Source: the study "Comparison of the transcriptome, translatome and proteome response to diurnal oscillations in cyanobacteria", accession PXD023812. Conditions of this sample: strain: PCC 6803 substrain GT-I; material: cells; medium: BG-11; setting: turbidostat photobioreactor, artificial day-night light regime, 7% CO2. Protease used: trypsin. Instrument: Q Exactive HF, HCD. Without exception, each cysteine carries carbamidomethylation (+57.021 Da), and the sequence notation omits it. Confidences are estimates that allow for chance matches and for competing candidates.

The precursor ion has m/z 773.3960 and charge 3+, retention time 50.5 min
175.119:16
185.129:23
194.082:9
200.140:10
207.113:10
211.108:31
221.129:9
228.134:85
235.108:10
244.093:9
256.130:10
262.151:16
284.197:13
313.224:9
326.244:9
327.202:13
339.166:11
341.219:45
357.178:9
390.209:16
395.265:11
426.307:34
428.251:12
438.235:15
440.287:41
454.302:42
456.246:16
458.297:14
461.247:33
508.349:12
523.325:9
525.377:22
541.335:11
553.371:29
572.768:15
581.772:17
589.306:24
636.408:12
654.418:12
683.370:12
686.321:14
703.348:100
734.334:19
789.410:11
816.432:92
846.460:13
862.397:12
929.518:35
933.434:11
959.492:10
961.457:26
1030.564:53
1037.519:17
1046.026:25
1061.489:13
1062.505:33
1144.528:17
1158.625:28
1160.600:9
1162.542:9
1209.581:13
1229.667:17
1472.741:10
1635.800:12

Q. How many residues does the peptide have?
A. Peptide length = 21 residues.

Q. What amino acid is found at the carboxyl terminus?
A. R, that is, arginine.

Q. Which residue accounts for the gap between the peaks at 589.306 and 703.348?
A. That is a gap of 114.042, so it matches asparagine (N) (residue mass 114.043).

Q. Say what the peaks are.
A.
175.119: y1 +R
262.151: y2 +S
390.209: y3 +Q
461.247: y4 +A
589.306: y5 +Q
703.348: y6 +N
816.432: y7 +I
929.518: y8 +L
1030.564: y9 +T
1158.625: y10 +Q
1229.667: y11 +A
1472.741: y13 +DQ
1635.800: y14 +Y
1046.026: y19++
228.134: b2 +VQ
683.370: b7
961.457: b9 +YD
686.321: y6-NH3
1037.519: y19-NH3++
211.108: b2-NH3
200.140: a2
244.093: int. DQ
256.130: int. PGT
341.219: int. LIN
357.178: int. PGTT
456.246: int. PGTTV

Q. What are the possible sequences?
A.
- VQPGTTVYDQAQTLINQAQSR [99%]